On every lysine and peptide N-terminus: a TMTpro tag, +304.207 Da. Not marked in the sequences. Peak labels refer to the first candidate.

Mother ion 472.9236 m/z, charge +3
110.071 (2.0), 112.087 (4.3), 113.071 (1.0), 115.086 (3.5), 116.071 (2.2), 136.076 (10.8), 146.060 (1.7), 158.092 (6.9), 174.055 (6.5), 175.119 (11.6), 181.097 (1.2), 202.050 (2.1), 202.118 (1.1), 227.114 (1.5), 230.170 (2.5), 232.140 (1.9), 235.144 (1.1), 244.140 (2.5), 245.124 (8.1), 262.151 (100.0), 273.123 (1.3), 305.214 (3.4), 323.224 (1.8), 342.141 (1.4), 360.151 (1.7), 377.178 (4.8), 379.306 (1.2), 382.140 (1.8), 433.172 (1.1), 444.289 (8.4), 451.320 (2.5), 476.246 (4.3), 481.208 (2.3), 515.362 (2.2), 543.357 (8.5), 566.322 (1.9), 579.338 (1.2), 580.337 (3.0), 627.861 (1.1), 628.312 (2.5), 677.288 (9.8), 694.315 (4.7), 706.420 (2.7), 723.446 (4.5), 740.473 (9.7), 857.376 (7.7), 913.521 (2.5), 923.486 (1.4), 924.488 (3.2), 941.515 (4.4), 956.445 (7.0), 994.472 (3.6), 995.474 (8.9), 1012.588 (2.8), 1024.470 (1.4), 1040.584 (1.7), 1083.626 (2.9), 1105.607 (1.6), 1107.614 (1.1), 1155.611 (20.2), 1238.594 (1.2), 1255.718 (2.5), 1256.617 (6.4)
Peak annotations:
175.119 y(1)
262.151 y(2)
377.178 y(3)
476.246 y(4)
694.315 y(5)
857.376 y(6)
956.445 y(7)
723.446 b(3)
941.515 b(4)
1040.584 b(5)
1155.611 b(6)
158.092 y(1)-NH3
244.140 y(2)-H2O
245.124 y(2)-NH3
360.151 y(3)-NH3
677.288 y(5)-NH3
543.357 b(2)-NH3
706.420 b(3)-NH3
924.488 b(4)-NH3
913.521 a(4)
1012.588 a(5)
382.140 int(YW[Dioxidation])
433.172 int(W[Dioxidation]VD)
481.208 int(VYW[Dioxidation])
112.087 imm(R-NH3)
136.076 imm(Y)
305.214 cleaved tag
Match: RVYW[Dioxidation]VDSR, 0.90
PTMs: dioxidation on W4
Elemental formula: C57[13C]7H98N16[15N]2O18
Matched intensity: 71%
Bond coverage: 7 of 7
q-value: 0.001
Organism: Mus musculus
Precursor neutral mass: 1415.749 Da

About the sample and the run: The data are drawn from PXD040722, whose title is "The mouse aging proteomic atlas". The material is from Mus musculus. Experimental condition: strain: C57BL/6J; genotype: wild type; mixed in run: ages 6, 15, 24 and 30 months. The enzyme used for digestion was trypsin. Mass spectrometer used: Orbitrap Fusion Lumos.